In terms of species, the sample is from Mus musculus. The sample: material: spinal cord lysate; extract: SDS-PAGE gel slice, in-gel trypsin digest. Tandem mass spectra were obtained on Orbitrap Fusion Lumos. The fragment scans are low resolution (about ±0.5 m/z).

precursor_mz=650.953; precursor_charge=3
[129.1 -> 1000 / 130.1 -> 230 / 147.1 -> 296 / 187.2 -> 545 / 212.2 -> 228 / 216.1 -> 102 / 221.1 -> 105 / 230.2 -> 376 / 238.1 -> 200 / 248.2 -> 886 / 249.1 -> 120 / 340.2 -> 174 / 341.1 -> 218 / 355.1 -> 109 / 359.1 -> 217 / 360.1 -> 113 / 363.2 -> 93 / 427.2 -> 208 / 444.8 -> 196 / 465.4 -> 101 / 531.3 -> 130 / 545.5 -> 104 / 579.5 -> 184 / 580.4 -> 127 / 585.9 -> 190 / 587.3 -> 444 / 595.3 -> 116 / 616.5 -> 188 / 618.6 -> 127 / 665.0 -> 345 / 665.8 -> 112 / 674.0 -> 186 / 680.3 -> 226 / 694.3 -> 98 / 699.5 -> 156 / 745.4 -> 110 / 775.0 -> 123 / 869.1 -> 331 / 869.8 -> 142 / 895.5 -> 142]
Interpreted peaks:
- 147.1: y1 +K
- 248.2: y2 +T
- 363.2: y3 +D
- 680.3: y6 +TSE
- 895.5: y8 +SK
- 129.1: b2 +AG
- 230.2: b3 +T
- 531.3: y10-H3PO4++
- 616.5: y12-H3PO4++
- 212.2: b3-H2O
- 340.2: b4-H2O
- 427.2: b5-H3PO4
- 595.3: b7-H3PO4
- 587.3: b12-H3PO4++
- 665.0: y13-H3PO4++ or y12++
- 618.6: parent-H3PO4+++
Matches:
  AGTKS[Phospho]PAVS[Phospho]PSKTSEDTK (45%)
  AGT[Phospho]KSPAVS[Phospho]PSKTSEDTK (40%)
Source protein: Beta-adducin (Add2, Q9QYB8)
Protein positions: 610-627
Taxon: Mus musculus
Observed mass: 1949.837 Da